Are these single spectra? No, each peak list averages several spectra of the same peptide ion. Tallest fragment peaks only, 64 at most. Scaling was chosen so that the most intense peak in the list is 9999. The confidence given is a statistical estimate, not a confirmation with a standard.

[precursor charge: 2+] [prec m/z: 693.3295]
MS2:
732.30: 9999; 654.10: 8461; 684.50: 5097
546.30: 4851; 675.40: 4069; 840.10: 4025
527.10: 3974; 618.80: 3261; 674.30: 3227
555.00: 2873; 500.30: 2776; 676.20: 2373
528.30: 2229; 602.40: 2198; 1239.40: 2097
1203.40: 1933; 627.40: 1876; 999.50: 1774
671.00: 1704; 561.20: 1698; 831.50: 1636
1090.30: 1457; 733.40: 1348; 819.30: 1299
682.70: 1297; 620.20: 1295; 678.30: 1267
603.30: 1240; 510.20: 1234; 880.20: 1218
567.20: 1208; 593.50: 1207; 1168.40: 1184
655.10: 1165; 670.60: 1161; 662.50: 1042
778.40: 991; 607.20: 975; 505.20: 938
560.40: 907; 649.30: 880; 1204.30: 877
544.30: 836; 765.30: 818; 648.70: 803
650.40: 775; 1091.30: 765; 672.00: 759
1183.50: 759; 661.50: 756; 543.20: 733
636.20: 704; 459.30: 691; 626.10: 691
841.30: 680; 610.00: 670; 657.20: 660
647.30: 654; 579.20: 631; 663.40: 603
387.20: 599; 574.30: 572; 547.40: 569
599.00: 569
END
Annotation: y4 = 459.30, y5 = 546.30, y6 = 732.30, y7 = 831.50, y9 = 999.50, y9(2+) = 500.30, b3 = 387.20, b5 = 555.00, b6 = 654.10, b7 = 840.10, b10 = 1168.40, b11 = 1239.40, b6-18 = 636.20, a5 = 527.10, a6 = 626.10, precursor-18(2+) = 684.50, y5+i = 547.40, b6+i = 655.10, y6+i = 733.40
First choice: C(pyrocam)NEPAVWSQLAK (0.99)
Modified residues: cyclised carbamidomethylation on C1 | Cleavages seen: 7 of 11 | Protein match: Clathrin heavy chain 1 (Cltc, P11442) | Order not fixed by the main ion series: C1-E3, P4-A5, Q9-L10

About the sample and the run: The biological source of the sample is Rattus norvegicus. MS/MS fragmentation: CID. Fragment masses are of low resolution, good to about 0.5 m/z.